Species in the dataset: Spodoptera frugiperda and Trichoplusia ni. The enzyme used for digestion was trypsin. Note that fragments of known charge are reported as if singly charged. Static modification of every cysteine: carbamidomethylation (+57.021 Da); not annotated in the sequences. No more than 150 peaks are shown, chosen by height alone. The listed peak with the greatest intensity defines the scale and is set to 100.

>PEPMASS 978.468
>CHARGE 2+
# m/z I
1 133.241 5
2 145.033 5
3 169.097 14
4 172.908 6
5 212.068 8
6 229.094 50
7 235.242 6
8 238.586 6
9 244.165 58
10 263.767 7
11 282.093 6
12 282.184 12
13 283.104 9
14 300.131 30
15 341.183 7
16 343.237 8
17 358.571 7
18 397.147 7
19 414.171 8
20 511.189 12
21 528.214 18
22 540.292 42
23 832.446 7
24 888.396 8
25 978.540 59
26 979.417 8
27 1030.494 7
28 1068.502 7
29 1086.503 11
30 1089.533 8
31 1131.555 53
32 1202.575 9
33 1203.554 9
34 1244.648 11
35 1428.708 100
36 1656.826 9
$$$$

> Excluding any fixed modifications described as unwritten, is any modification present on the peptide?
None.

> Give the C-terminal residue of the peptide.
It is lysine (K).

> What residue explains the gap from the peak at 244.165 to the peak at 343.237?
Peak-to-peak difference 99.072; matches valine (V), residue mass 99.068.

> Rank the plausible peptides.
NNANNPSITTQDVDEVPK, probability 99%

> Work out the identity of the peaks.
212.068 = b2-NH3; 229.094 = b2; 244.165 = y2; 283.104 = b3-NH3; 300.131 = b3; 343.237 = y3; 397.147 = b4-NH3; 414.171 = b4; 511.189 = b5-NH3; 528.214 = b5; 1030.494 = y9; 1131.555 = y10; 1244.648 = y11; 1428.708 = y13; 1656.826 = y15

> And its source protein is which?
Unconventional myosin-XVIIIa isoform X1 (LOC113493528, A0A7E5VGE2, Trichoplusia ni), residues 260 to 277.

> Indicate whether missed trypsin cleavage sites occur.
Missed sites: 0.